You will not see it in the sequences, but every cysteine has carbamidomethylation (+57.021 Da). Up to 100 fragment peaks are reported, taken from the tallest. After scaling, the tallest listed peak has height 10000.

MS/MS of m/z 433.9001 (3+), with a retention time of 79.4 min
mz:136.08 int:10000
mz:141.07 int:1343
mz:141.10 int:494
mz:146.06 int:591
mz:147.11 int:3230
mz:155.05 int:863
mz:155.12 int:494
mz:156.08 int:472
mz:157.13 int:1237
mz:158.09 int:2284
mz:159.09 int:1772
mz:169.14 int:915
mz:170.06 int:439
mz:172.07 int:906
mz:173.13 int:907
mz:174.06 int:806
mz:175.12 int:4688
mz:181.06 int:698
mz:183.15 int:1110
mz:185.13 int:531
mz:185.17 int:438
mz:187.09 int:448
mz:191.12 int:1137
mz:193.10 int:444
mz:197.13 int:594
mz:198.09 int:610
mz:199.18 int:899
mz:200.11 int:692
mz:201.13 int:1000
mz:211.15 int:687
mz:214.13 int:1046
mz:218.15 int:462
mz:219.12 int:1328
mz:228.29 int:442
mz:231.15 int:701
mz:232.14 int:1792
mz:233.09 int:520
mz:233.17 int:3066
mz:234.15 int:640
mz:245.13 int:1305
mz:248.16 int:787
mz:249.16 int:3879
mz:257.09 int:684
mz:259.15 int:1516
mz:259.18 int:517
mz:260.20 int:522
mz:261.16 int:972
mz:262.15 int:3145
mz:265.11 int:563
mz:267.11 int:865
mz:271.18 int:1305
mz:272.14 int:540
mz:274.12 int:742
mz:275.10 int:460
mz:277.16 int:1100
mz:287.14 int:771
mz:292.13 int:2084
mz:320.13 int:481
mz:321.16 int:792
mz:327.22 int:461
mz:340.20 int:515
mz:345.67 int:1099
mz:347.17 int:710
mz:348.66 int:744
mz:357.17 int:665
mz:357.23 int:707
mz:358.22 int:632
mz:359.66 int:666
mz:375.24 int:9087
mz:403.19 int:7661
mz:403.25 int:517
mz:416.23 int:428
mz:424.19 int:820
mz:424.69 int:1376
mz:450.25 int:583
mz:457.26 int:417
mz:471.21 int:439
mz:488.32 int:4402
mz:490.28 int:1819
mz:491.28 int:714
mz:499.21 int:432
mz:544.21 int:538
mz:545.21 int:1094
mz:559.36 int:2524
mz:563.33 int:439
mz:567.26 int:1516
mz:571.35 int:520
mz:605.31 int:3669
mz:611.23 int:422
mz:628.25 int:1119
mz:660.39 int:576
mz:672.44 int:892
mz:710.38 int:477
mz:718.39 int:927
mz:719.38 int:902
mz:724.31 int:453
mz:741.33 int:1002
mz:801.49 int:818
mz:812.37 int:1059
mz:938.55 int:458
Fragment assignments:
175.12: y1
262.15: y2
375.24: y3
488.32: y4
559.36: y5
672.44: y6
801.49: y7
938.55: y8
172.07: b2
499.21: b4
628.25: b5
741.33: b6
812.37: b7
158.09: y1-17
245.13: y2-17
357.23: y3-18
271.18: y5-18^2+
155.05: b2-17
611.23: b5-17
724.31: b6-17
159.09: imm W
First choice: GNW(+3.99)HELAILSR (confidence 90%)
Mods: oxidation to kynurenine on W3; Theoretical neutral mass: 1298.6731 Da; Intensity explained: 31%; Bonds covered: 9 of 10; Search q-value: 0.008; Observed mass: 1298.678 Da

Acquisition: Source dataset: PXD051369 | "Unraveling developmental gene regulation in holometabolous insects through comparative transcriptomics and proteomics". The material is from Bombyx mori. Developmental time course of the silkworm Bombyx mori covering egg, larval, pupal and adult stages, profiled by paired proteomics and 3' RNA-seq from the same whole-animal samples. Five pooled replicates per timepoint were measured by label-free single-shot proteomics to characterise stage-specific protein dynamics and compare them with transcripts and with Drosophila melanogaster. Recorded for this sample: material: whole animal; time: egg, freshly laid (white); stage: egg. The enzyme used for digestion was trypsin. Spectra were acquired by HCD fragmentation; the instrument was Orbitrap Exploris 480.